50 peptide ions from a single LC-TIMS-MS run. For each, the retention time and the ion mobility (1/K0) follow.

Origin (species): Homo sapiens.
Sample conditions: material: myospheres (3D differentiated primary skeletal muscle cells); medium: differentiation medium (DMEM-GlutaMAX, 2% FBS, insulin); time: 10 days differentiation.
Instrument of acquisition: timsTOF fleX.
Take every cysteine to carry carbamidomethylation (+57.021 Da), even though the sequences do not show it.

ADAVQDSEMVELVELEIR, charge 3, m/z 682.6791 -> 1/K0 0.906, RT 41.6 min
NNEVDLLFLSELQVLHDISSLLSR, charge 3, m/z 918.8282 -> 1/K0 1.029, RT 42.2 min
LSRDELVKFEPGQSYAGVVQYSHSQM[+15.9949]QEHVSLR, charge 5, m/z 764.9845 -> 1/K0 1.005, RT 26.3 min
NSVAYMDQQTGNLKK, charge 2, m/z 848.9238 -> 1/K0 1.070, RT 14.0 min
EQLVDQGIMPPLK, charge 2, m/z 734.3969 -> 1/K0 0.994, RT 25.9 min
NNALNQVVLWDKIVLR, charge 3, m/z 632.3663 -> 1/K0 0.871, RT 37.5 min
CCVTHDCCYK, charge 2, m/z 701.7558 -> 1/K0 0.934, RT 6.9 min
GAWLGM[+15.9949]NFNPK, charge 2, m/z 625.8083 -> 1/K0 0.924, RT 26.4 min
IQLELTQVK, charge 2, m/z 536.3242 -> 1/K0 0.856, RT 25.9 min
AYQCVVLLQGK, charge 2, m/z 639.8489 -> 1/K0 0.935, RT 25.1 min
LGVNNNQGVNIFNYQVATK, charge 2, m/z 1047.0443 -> 1/K0 1.163, RT 32.3 min
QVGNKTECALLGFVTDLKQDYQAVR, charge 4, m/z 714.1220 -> 1/K0 0.959, RT 38.6 min
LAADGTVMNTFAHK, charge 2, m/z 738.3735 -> 1/K0 1.031, RT 22.2 min
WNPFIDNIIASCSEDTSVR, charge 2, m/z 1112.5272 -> 1/K0 1.204, RT 39.6 min
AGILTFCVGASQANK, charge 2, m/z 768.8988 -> 1/K0 1.004, RT 30.3 min
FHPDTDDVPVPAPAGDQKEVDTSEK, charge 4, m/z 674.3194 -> 1/K0 0.916, RT 19.9 min
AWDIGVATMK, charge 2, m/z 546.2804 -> 1/K0 0.854, RT 29.1 min
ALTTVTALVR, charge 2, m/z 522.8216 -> 1/K0 0.858, RT 26.6 min
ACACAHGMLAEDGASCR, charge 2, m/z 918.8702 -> 1/K0 1.095, RT 11.9 min
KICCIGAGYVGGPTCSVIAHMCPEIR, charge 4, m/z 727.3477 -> 1/K0 0.960, RT 30.5 min
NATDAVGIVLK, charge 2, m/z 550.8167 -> 1/K0 0.859, RT 26.1 min
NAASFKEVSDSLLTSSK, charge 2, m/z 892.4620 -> 1/K0 1.117, RT 26.2 min
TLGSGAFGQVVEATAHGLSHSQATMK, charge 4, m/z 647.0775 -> 1/K0 0.895, RT 31.9 min
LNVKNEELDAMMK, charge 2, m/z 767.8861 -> 1/K0 1.014, RT 23.1 min
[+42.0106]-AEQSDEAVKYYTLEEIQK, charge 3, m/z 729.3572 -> 1/K0 0.943, RT 31.1 min
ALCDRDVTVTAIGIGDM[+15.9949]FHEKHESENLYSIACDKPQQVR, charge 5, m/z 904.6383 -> 1/K0 1.041, RT 28.6 min
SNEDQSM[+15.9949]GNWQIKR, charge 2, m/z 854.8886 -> 1/K0 1.001, RT 12.7 min
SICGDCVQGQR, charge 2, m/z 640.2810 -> 1/K0 0.880, RT 9.2 min
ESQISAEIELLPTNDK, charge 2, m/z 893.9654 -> 1/K0 1.086, RT 32.1 min
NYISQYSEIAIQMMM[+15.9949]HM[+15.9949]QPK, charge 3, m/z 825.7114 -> 1/K0 1.030, RT 38.5 min
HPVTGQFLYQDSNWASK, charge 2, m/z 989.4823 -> 1/K0 1.134, RT 25.2 min
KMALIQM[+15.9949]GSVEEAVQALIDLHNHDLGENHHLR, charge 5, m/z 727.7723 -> 1/K0 0.926, RT 38.7 min
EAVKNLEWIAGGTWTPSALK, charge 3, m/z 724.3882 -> 1/K0 0.951, RT 34.5 min
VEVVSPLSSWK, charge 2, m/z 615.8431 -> 1/K0 0.895, RT 30.8 min
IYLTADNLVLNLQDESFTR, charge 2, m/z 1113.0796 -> 1/K0 1.221, RT 40.2 min
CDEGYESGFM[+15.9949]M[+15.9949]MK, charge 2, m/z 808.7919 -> 1/K0 0.998, RT 20.0 min
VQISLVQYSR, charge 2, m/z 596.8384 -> 1/K0 0.905, RT 26.0 min
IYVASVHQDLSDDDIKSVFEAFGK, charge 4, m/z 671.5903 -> 1/K0 0.922, RT 36.6 min
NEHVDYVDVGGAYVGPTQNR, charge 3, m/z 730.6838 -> 1/K0 0.951, RT 22.8 min
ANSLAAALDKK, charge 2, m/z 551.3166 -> 1/K0 0.868, RT 15.4 min
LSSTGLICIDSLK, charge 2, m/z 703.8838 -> 1/K0 0.971, RT 32.1 min
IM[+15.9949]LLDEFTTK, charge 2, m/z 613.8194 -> 1/K0 0.897, RT 32.7 min
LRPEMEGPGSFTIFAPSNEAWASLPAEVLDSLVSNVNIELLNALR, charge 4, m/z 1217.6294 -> 1/K0 1.074, RT 42.2 min
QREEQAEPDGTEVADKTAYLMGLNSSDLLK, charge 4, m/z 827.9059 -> 1/K0 1.032, RT 33.6 min
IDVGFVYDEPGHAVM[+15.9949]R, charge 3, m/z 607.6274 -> 1/K0 0.864, RT 26.4 min
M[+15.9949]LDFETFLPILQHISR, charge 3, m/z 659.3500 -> 1/K0 0.899, RT 42.0 min
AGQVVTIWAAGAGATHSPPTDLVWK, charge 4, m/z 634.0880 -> 1/K0 0.878, RT 34.5 min
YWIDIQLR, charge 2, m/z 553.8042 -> 1/K0 0.868, RT 35.0 min
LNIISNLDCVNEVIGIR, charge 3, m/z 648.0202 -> 1/K0 0.871, RT 40.4 min
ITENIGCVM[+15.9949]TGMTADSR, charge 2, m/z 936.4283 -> 1/K0 1.053, RT 21.6 min